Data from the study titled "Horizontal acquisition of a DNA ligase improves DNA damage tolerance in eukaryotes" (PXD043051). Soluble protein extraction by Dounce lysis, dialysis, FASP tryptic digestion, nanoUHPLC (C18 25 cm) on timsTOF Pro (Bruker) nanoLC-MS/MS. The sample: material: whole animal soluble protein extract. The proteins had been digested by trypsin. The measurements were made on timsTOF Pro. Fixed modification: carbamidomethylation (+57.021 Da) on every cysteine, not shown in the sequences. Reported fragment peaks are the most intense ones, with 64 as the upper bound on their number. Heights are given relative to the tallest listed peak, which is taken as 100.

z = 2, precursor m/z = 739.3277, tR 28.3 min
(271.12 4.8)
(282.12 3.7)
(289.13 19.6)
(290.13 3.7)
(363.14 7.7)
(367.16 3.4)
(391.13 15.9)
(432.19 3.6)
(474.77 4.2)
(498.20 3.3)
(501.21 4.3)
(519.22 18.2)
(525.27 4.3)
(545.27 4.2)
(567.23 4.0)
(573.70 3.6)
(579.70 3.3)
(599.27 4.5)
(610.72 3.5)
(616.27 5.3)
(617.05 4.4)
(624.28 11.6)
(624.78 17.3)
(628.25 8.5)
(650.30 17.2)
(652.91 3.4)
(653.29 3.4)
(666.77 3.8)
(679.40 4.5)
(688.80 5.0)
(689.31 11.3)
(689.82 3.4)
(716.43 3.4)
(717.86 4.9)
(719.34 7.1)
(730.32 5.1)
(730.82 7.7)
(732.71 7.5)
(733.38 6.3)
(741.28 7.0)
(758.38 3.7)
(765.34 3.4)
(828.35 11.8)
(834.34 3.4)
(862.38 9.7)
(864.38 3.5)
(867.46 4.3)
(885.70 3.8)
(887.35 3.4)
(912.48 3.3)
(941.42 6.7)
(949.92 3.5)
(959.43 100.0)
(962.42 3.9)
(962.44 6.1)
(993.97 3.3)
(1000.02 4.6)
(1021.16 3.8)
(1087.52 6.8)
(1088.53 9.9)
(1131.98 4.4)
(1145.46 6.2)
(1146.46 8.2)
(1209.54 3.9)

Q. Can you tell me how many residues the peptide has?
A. Peptide length = 12 residues.

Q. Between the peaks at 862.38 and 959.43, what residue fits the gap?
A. The step is 97.05; proline (P) has residue mass 97.05 and matches it.

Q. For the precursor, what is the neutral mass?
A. That works out to 1476.641 Da: (m/z − 1.00728) × 2.

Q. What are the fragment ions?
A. 650.30 = y5; 862.38 = y7 +PD; 959.43 = y8 +P; 1087.52 = y9 +K; 624.28 = y10 2+ +C; 688.80 = y11 2+ +E; 391.13 = b3 +TEC; 519.22 = b4 +K; 616.27 = b5 +P; 828.35 = b7 +PD; 1145.46 = b10 +GME; 941.42 = y8-H2O; 501.21 = b4-H2O; 363.14 = a3; 730.32 = prec-H2O 2+; 730.82 = prec-NH3 2+; 289.13 = internal-CK; 367.16 = internal-PPDG; 498.20 = internal-PPDGM; 624.78 = y10 2+ 13C; 1146.46 = b10 13C

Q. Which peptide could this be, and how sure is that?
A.
1) TECKPPDGMEWK (almost certain)

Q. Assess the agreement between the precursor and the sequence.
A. +2.1 ppm, based on a calculated m/z of 739.3261.

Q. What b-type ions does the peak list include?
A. b3, b4, b5, b7 and b10.